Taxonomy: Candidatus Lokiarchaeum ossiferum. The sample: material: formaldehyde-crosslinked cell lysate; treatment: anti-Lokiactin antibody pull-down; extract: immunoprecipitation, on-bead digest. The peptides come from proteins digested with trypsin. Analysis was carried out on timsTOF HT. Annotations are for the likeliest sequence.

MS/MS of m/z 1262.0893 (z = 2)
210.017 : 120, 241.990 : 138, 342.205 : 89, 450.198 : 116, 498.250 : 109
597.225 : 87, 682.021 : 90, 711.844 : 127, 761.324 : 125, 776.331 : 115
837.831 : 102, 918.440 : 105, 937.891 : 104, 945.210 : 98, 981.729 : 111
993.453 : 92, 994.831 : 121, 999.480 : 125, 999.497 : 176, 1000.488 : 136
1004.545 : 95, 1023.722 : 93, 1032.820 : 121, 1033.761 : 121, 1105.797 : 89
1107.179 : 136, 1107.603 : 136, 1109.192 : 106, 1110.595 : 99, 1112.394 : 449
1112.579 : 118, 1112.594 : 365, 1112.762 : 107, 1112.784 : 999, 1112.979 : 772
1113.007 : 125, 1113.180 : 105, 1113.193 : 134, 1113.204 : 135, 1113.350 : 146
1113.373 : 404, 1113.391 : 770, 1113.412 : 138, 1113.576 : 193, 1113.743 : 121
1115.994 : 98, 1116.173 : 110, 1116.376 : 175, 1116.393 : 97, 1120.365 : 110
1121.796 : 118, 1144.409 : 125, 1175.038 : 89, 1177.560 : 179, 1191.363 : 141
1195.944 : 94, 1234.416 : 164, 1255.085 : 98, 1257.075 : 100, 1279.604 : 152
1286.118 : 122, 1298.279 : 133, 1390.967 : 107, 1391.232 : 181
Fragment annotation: 999.480 [y8], 761.324 [b6], 1279.604 [b10], 597.225 [b5-NH3], 1000.488 [y8 M+1]
Shortlist:
- (+43.01)-EQQNAFYEILNMPNLNEEQR (30%)
Observed mass: 2522.164 Da